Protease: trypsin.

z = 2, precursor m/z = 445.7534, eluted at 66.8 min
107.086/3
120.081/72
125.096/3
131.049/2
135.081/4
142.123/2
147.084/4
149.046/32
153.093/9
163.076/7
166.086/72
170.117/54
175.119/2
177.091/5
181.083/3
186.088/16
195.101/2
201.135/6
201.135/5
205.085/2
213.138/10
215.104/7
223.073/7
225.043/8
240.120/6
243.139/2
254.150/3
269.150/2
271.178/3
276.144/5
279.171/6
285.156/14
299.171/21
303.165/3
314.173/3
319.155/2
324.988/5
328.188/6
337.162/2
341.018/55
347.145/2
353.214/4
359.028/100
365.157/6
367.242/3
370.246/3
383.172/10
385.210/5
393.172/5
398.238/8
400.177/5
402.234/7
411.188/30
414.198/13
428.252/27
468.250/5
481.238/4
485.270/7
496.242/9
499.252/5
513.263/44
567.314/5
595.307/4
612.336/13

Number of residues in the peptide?
8 residues long.

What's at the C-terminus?
Phenylalanine [F].

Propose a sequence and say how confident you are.
VDIGQVIF
Confidence: very high
Runners-up: nothing close

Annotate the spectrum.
[(120.081, "imm F"), (166.086, "y1"), (513.263, "b5"), (299.171, "int(IGQ)"), (285.156, "int(GQV)"), (414.198, "int(DIGQ)"), (612.336, "b6"), (496.242, "b5-NH3"), (398.238, "int(IGQV)"), (485.270, "a5"), (215.104, "b2"), (279.171, "y2"), (328.188, "b3"), (385.210, "b4"), (595.307, "b6-NH3")]

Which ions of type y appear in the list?
y1 and y2.

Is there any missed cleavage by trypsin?
None were missed.

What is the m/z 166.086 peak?
m/z 166.086 = y1; the last residue (F), charge 1+.

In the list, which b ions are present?
b2, b3, b4, b5 and b6.